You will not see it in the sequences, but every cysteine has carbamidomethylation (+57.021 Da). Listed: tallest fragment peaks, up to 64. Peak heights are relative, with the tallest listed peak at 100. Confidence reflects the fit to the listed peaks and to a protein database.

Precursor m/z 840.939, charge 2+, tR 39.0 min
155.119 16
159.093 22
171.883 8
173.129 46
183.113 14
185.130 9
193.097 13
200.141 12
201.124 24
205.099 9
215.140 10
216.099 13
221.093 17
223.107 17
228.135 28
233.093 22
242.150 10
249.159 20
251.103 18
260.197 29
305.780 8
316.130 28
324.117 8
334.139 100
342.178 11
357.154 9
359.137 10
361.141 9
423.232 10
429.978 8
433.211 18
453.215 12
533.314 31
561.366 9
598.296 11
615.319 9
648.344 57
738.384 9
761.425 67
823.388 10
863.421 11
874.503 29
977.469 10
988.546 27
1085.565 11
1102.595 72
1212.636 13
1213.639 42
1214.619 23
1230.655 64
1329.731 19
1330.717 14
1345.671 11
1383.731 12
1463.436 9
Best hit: YSTVQNNILDCILK
Estimated probability: 0.99
Mods: only the fixed ones; Chemical formula: C73H121N19O24S; Calculated mass: 1679.8553 Da; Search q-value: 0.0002
Peak annotations:
334.139 → b3-H2O
1102.595 → y9
761.425 → y6
1230.655 → y10
648.344 → y5
173.129 → TV-CO internal
1213.639 → y10-NH3
533.314 → y4
260.197 → y2
874.503 → y7
228.135 → VQ internal
988.546 → y8
201.124 → TV internal
233.093 → b2-H2O
1329.731 → y11
251.103 → b2
433.211 → b4-H2O
223.107 → a2
183.113 → TV-H2O internal
1212.636 → y10-H2O
200.141 → VQ-CO internal
1085.565 → y9-NH3
342.178 → VQN internal
357.154 → QNN internal

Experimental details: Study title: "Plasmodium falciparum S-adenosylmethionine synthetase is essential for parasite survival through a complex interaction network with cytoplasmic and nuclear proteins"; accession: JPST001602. Experimental condition: organism: Plasmodium falciparum; strain: NF54; extract: streptavidin pull-down of biotinylated proteins; method: nanoLC-MS/MS Orbitrap Exploris 480 DDA positive mode. Cleaved with trypsin. Fragmentation mode: HCD.